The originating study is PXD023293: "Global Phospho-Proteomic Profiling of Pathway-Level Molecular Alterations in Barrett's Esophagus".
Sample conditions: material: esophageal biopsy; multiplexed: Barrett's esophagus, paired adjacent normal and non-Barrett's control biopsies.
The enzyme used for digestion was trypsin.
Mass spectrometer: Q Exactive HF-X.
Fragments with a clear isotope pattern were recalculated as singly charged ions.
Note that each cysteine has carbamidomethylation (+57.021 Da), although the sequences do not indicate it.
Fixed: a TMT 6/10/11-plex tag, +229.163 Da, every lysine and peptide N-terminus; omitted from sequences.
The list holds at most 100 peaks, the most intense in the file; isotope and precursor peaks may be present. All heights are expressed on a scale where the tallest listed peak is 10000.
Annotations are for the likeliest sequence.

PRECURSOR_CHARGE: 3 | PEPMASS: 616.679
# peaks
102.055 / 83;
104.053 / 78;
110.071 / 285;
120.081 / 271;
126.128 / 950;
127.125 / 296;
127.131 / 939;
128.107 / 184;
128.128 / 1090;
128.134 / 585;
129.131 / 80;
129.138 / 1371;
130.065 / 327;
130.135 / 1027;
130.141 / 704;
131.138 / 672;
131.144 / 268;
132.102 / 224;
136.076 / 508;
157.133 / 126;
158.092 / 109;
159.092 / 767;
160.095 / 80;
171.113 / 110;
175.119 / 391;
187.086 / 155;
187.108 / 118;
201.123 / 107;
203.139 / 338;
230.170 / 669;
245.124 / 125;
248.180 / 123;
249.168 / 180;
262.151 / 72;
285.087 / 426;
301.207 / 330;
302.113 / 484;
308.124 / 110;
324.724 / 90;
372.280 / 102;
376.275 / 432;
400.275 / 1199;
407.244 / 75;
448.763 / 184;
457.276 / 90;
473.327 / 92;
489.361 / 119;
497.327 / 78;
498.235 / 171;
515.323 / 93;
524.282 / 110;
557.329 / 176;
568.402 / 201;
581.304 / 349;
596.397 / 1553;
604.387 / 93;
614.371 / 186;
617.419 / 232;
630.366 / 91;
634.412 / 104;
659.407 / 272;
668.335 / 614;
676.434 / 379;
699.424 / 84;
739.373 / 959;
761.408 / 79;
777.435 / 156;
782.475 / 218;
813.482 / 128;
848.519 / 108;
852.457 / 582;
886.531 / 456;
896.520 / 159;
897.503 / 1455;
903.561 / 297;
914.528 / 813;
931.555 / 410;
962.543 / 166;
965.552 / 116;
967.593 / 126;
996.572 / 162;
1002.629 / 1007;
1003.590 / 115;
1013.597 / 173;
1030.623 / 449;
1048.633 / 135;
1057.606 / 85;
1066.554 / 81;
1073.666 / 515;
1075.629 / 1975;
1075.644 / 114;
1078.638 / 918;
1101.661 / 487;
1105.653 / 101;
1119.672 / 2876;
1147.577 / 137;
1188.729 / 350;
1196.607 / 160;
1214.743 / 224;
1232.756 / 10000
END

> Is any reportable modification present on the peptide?
Modifications to report: none.

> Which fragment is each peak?
175.12 → y1
262.15 → y2
524.28 → y4
581.30 → y5
668.34 → y6
739.37 → y7
852.46 → y8
1066.55 → y10
301.21 → b1
400.28 → b2
497.33 → b3
596.40 → b4
782.48 → b5
897.50 → b6
996.57 → b7
158.09 → y1-17
245.12 → y2-17
372.28 → a2
568.40 → a4
308.12 → SGY internal
498.24 → PVWD internal
136.08 → imm(Y)
159.09 → imm(W)
230.17 → whole tag
126.13 → tag reporter
127.13 → tag reporter
127.13 → tag reporter
128.13 → tag reporter
128.13 → tag reporter
129.13 → tag reporter
129.14 → tag reporter
130.14 → tag reporter
130.14 → tag reporter
131.14 → tag reporter
131.14 → tag reporter
160.10 → imm(W) 13C

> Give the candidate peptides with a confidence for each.
AVPVWDVLASGYVSR (confidence 99%)

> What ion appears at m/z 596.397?
m/z 596.397 is labelled b4, which refers to the first 4 residues (AVPV), charge 1+.

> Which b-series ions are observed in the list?
b1, b2, b3, b4, b5, b6 and b7.

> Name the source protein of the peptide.
Epiplakin (EPPK1, P58107), residues 2533 to 2547.

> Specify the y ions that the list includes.
y1, y2, y4, y5, y6, y7, y8 and y10.